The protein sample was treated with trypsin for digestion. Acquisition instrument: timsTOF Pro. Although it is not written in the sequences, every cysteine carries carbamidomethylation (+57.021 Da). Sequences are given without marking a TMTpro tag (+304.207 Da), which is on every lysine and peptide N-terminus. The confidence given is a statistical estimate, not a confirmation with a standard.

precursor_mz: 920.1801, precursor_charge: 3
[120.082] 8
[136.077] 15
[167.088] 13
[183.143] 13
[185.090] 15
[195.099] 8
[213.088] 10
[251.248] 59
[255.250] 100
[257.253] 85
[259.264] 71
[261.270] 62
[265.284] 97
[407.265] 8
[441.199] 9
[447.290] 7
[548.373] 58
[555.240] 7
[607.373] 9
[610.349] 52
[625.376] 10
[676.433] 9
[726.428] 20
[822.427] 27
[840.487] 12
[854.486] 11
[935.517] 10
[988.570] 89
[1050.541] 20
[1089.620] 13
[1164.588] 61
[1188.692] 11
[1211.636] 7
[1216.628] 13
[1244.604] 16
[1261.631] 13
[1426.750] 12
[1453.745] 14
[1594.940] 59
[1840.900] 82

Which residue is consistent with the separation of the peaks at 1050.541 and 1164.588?
The residue matching the gap of 114.047 is asparagine (N), residue mass 114.043.

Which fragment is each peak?
548.373 y(2)
676.433 y(3)
988.570 y(6)
1089.620 y(7)
1188.692 y(8)
1594.940 y(12)
447.290 b(2)
610.349 b(3)
822.427 b(5)
935.517 b(6)
1050.541 b(7)
1164.588 b(8)
1261.631 b(9)
1244.604 b(9)-NH3
1453.745 b(11)-H2O
407.265 PPLV internal
441.199 PDLD internal
555.240 PDLDN internal
136.077 immonium Y

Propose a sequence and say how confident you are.
  AAYPDLDNPPLVVTPSQQPK [confident]

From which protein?
Arginine--tRNA ligase, cytoplasmic (RARS1, P37880), residues 91 to 110.

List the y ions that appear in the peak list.
y2, y3, y6, y7, y8 and y12.

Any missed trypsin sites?
None were missed.

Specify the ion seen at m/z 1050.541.
At m/z 1050.541 the ion is b(7), which denotes the first 7 residues (AAYPDLD), charge 1+.